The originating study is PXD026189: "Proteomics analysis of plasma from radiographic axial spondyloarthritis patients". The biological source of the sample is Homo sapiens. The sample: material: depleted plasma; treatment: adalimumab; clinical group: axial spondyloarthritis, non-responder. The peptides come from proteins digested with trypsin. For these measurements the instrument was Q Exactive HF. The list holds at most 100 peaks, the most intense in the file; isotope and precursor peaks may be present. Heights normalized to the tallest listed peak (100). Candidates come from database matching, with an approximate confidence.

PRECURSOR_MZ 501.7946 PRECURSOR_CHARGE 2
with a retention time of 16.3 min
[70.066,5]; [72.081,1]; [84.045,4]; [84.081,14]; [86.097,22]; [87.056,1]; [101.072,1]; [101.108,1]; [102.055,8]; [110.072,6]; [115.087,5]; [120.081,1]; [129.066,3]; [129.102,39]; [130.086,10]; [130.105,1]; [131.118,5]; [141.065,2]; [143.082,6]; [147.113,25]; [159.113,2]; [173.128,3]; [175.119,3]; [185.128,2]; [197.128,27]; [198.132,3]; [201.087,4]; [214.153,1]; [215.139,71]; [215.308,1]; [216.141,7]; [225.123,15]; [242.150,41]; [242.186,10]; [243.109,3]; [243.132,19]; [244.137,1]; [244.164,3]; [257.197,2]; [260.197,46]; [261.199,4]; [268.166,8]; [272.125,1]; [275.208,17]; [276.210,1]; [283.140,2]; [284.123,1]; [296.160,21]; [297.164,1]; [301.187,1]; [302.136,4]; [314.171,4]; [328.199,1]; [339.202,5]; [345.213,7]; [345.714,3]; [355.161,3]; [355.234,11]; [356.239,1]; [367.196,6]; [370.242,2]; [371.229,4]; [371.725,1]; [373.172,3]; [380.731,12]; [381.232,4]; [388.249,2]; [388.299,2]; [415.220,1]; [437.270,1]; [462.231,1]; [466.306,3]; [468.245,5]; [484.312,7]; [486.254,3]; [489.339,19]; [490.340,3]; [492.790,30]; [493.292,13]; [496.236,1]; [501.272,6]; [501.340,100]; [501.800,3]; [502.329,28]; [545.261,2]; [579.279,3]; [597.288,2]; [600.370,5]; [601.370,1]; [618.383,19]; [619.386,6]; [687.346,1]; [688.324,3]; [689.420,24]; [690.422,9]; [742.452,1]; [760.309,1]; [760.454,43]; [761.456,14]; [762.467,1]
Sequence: ELAAQ(deam)TIKK, very high
Chemical formula: C44H79N11O15 | Calculated mass: 1001.5757 Da | Share of listed intensity explained: 60% | Source protein: Inter-alpha-trypsin inhibitor heavy chain H1 (ITIH1, P19827) | Location: 215-223 | Species: Homo sapiens | Observed mass: 1001.575 Da
Peak assignments:
imm E-H2O 84.045
imm K-NH3 84.081
imm L/I 86.097
imm K 101.108
a1 102.055
int. AA-CO 115.087
y1-H2O 129.102
y1-NH3 130.086
y1-H2O 13C 130.105
int. AA 143.082
y1 147.113
int. LA 185.128
int. AQ(deam) 201.087
a2 215.139
a2 13C 216.141
b2-H2O 225.123
int. IK 242.186
b2 243.132
b2 13C 244.137
y2-H2O 257.197
int. AAQ(deam) 272.125
y2 275.208
y2 13C 276.210
int. AQ(deam)T-H2O 284.123
b3-H2O 296.160
b3-H2O 13C 297.164
int. AQ(deam)T 302.136
b3 314.171
y6²⁺ 345.213
y6²⁺ 13C 345.714
b4-H2O 367.196
y7-H2O²⁺ 371.725
int. AAQ(deam)T 373.172
y7²⁺ 380.731
y7²⁺ 13C 381.232
int. AQ(deam)TI 415.220
y8²⁺ 437.270
y4 489.339
y4 13C 490.340
p-H2O²⁺ 492.790
p-H2O²⁺ 13C 493.292
b5-H2O 496.236
b6-H2O 597.288
y5-H2O 600.370
y5-H2O 13C 601.370
y5 618.383
y5 13C 619.386
y6 689.420
y6 13C 690.422
y7-H2O 742.452
y7 760.454
y7 13C 761.456
y7 13C2 762.467